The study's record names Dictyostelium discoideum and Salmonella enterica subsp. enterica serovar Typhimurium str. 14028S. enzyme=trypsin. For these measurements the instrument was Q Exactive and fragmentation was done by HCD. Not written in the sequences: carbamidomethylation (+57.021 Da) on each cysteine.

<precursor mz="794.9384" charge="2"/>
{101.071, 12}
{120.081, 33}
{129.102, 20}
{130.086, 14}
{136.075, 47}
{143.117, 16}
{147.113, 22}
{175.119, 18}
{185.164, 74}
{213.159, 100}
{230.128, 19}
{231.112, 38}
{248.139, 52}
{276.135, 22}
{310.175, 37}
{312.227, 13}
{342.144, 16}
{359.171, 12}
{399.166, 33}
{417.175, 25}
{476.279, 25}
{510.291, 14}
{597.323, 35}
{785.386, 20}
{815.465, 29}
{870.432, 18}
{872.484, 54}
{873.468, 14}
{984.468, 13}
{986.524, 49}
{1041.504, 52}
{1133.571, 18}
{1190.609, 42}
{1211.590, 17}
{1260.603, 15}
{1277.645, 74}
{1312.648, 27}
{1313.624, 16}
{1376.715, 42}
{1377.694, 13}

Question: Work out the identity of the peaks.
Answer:
ion	m/z
Imm-F	120.08
y1	175.12
a2	185.16
b2	213.16
b3	312.23
y4	476.28
y7	815.47
y8	872.48
y9	986.52
y11	1190.61
y12	1277.65
y13	1376.72

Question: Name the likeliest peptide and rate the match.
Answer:
#1 IVVSGFNGPIETSIR [99%]
Likely also present: QFTGLGNCISSIYK (2+, m/z 794.40): y1 147.11, b2 276.14, y2 310.18, y4 510.29, y5 597.32, y7 870.43, y9 1041.50, y12 1312.65